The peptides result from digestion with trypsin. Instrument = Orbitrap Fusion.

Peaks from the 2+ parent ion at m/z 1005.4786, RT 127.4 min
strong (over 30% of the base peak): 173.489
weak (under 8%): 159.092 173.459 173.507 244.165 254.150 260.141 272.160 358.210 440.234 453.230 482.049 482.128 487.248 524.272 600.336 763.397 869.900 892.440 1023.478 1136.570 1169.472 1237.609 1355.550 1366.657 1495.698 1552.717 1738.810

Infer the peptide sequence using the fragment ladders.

Precursor neutral mass is 2008.943 Da (m/z 1005.4786, charge state 2+).

y series (read from the C-terminus; start 19.018, water plus a proton):
y2 244.165: +225.147 = a gap consistent with K + P
y3 358.210: +114.045 = N
y4 487.248: +129.038 = E
y5 600.336: +113.088 = L/I
y6 763.397: +163.061 = Y
y7 892.440: +129.043 = E
y8 1023.478: +131.038 = M
y9 1136.570: +113.092 = L/I
y10 1237.609: +101.039 = T
y11 1366.657: +129.048 = E
y12 1495.698: +129.041 = E
y13 1552.717: +57.019 = G
y14 1738.810: +186.093 = W
MH+ minus the last y ion: 271.14 = a gap consistent with D + R

Putting the steps together: <271.14>WGEETLMEYLEN<225.147>. This is not a full sequence. Leu and Ile weigh the same, so both are written L.

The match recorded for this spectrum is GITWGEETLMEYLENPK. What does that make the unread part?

The gap of 271.14 is GIT, calculated 271.153.
The gap of 225.147 is PK, calculated 225.148.
The peptide's calculated mass is 2008.945 Da.

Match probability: 99%
What each peak is: immonium W = 159.092 | y2 = 244.165 | b3-H2O = 254.150 | b3 = 272.160 | y3 = 358.210 | b4-H2O = 440.234 | y4 = 487.248 | y5 = 600.336 | y6 = 763.397 | y14(2+) = 869.900 | y7 = 892.440 | y8 = 1023.478 | y9 = 1136.570 | y10 = 1237.609 | y11 = 1366.657 | y12 = 1495.698 | y13 = 1552.717 | y14 = 1738.810